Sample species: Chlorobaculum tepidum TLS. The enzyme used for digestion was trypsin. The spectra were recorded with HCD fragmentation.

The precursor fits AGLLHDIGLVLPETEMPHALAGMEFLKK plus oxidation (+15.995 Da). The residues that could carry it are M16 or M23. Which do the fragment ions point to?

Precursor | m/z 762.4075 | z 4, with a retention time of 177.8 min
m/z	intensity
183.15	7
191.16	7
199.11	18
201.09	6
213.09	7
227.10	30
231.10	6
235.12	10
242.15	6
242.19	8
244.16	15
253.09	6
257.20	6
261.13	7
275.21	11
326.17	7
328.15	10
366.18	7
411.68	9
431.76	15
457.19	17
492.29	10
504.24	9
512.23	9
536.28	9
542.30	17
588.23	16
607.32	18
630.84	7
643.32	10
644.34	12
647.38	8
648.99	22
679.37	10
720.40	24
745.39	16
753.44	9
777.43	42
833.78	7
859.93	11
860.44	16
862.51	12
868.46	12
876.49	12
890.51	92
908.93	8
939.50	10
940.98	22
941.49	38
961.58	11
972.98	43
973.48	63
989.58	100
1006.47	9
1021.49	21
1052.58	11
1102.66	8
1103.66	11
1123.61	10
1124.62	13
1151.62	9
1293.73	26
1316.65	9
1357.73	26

Evidence: y7 at 868.46, y9 at 1052.58 and y12 at 1357.73. Fits M23. Does not fit M16. The modified residue is M23: AGLLHDIGLVLPETEMPHALAGM[Oxidation]EFLKK.

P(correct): 99%
Peak labels: 199.11 = internal PE-CO | 213.09 = internal ET-H2O | 227.10 = internal PE | 231.10 = internal ET | 235.12 = internal PH | 242.15 = b3 | 242.19 = internal LK | 253.09 = internal HD | 257.20 = y2-H2O | 275.21 = y2 | 328.15 = internal PET | 366.18 = internal LHD | 457.19 = internal PETE | 492.29 = b5 | 588.23 = internal PETEM | 607.32 = b6 | 630.84 = y11²⁺ | 647.38 = y5-NH3 | 648.99 = y17³⁺ | 679.37 = y12²⁺ | 720.40 = b7 | 777.43 = b8 | 859.93 = y15²⁺ | 860.44 = y15²⁺ isotope | 862.51 = a9 | 868.46 = y7 | 890.51 = b9 | 939.50 = y8 | 940.98 = y17-CH4SO²⁺ | 941.49 = y17-CH4SO²⁺ isotope | 961.58 = a10 | 972.98 = y17²⁺ | 973.48 = y17²⁺ isotope | 989.58 = b10 | 1052.58 = y9 | 1102.66 = b11 | 1103.66 = b11 isotope | 1123.61 = y10 | 1124.62 = y10 isotope | 1293.73 = y12-CH4SO | 1357.73 = y12